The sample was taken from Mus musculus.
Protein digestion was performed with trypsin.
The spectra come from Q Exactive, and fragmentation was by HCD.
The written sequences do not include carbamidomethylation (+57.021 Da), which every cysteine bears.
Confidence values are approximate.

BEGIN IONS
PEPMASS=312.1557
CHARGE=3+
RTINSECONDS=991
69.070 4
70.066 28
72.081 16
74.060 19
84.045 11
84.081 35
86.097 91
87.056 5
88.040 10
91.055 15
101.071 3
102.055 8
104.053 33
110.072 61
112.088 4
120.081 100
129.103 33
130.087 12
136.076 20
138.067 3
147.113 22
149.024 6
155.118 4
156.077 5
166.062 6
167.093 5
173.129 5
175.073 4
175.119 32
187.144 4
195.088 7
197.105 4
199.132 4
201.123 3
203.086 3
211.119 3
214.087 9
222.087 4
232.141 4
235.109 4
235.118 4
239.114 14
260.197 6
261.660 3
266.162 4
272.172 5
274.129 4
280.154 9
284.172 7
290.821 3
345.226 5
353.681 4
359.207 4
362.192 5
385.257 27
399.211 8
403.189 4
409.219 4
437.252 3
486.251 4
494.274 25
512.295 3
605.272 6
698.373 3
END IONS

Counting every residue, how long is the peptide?
Length: 7 residues.

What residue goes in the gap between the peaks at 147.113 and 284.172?
A residue mass of 137.059, that of histidine (H), matches the observed gap of 137.059.

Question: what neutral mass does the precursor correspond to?
Multiplying (m/z − 1.00728) by 3 gives a neutral mass of 933.445 Da.

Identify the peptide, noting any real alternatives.
FM[+15.9949]NELHK
Confidence: 90%

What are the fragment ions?
| m/z | ion |
|---|---|
| 74.060 | y1 2+ |
| 84.045 | imm(E-H2O) |
| 84.081 | imm(K-NH3) |
| 86.097 | imm(L/I) |
| 87.056 | imm(N) |
| 102.055 | imm(E) |
| 104.053 | imm(M) |
| 110.072 | imm(H) |
| 120.081 | imm(F) |
| 129.103 | y1-H2O |
| 130.087 | y1-NH3 |
| 147.113 | y1 |
| 199.132 | y3 2+ |
| 266.162 | y2-H2O |
| 284.172 | y2 |
| 290.821 | p-CH4SO 3+ |

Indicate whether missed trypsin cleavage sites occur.
The peptide contains none.

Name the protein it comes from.
Synaptotagmin-1 (Syt1, P46096), residues 46 to 52.